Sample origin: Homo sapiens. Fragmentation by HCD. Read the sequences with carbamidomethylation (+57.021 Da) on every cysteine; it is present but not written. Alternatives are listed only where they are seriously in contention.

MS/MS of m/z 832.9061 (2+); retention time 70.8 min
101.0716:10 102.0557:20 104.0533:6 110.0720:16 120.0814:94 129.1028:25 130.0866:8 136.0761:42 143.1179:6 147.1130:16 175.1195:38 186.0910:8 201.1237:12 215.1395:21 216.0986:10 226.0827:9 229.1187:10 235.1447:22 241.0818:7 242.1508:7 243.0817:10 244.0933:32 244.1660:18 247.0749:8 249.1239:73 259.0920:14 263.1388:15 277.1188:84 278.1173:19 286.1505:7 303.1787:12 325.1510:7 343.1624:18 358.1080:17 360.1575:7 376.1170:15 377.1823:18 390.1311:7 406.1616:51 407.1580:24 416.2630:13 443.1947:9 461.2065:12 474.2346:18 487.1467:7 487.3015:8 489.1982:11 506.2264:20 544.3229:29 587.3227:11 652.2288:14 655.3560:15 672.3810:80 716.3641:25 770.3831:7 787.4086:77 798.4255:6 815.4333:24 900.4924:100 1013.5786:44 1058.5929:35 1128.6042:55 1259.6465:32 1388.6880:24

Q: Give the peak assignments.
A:
m/z 175.1195: y1
m/z 303.1787: y2
m/z 416.2630: y3
m/z 487.3015: y4
m/z 544.3229: y5
m/z 672.3810: y6
m/z 787.4086: y7
m/z 900.4924: y8
m/z 1013.5786: y9
m/z 1128.6042: y10
m/z 1259.6465: y11
m/z 1388.6880: y12
m/z 277.1188: b2
m/z 406.1616: b3
m/z 652.2288: b5
m/z 286.1505: y2-NH3
m/z 655.3560: y6-NH3
m/z 770.3831: y7-NH3
m/z 249.1239: a2
m/z 201.1237: int(DI-CO)
m/z 216.0986: int(DQ-CO)
m/z 229.1187: int(DI)
m/z 241.0818: int(EE-H2O)
m/z 242.1508: int(LQ)
m/z 244.0933: int(DQ)
m/z 247.0749: int(MD)
m/z 259.0920: int(EE)
m/z 358.1080: int(EMD-H2O)
m/z 360.1575: int(MDI)
m/z 376.1170: int(EMD)
m/z 390.1311: int(EEM)
m/z 101.0716: Imm-Q
m/z 102.0557: Imm-E
m/z 104.0533: Imm-M
m/z 120.0814: Imm-F

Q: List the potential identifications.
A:
1) FEEMDILDQGALQR 90%

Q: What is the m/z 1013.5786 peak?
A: Assignment for m/z 1013.5786: y9, i.e. the last 9 residues (ILDQGALQR), charge 1+.